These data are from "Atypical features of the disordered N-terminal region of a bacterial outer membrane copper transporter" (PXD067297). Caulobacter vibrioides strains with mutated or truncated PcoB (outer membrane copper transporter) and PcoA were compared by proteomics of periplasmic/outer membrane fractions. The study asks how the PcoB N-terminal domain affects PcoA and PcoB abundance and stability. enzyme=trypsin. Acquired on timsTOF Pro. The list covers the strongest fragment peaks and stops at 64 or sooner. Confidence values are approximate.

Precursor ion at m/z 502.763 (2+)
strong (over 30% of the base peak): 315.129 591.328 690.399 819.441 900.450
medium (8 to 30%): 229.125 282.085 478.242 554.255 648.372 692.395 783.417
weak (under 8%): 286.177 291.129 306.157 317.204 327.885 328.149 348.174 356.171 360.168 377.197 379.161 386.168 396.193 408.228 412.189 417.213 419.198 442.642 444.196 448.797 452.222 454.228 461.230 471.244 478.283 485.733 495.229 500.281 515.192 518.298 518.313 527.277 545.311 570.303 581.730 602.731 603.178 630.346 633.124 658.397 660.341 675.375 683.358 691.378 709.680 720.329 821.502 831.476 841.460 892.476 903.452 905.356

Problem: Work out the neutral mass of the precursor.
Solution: 1003.511 Da, found by subtracting 1.00728 from the m/z and multiplying the difference by 2.

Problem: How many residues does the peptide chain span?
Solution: Peptide length = 9 residues.

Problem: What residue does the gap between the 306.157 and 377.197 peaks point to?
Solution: A residue mass of 71.037, that of alanine (A), matches the observed gap of 71.040.

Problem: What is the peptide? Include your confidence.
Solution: NAEVLTAMR (prob. 0.99)

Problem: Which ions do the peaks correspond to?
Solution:
  306.157 y2
  377.197 y3
  478.242 y4
  591.328 y5
  690.399 y6
  819.441 y7
  315.129 b3
  527.277 b5
  360.168 y3-NH3
  396.193 b4-H2O
  286.177 int. LTA
  417.213 int. LTAM

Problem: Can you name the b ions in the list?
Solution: b3 and b5.

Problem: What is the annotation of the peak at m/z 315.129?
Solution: The signal at m/z 315.129 is annotated b3: the first 3 residues (NAE), charge 1+.